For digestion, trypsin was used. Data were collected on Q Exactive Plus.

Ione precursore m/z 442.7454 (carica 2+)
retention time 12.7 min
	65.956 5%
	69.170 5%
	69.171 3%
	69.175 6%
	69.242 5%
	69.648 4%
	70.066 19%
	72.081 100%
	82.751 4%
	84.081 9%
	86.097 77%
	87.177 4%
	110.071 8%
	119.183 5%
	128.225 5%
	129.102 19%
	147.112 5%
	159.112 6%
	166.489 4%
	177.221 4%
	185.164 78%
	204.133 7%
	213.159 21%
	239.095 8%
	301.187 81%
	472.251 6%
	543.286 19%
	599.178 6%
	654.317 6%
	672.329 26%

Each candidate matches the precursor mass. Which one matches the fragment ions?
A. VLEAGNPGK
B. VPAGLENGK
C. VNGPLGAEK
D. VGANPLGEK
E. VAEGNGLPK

A (VLEAGNPGK). For the b and y ions, the match counts are 7 for A, 2 for B, 1 for C, 1 for D and 1 for E.

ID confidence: confident
Assigned peaks: 70.066 [imm. P] | 72.081 [imm. V] | 84.081 [imm. K-NH3] | 86.097 [imm. L/I] | 129.102 [y1-H2O] | 147.112 [y1] | 185.164 [a2] | 204.133 [y2] | 213.159 [b2] | 301.187 [y3] | 472.251 [y5] | 543.286 [y6] | 654.317 [y7-H2O] | 672.329 [y7]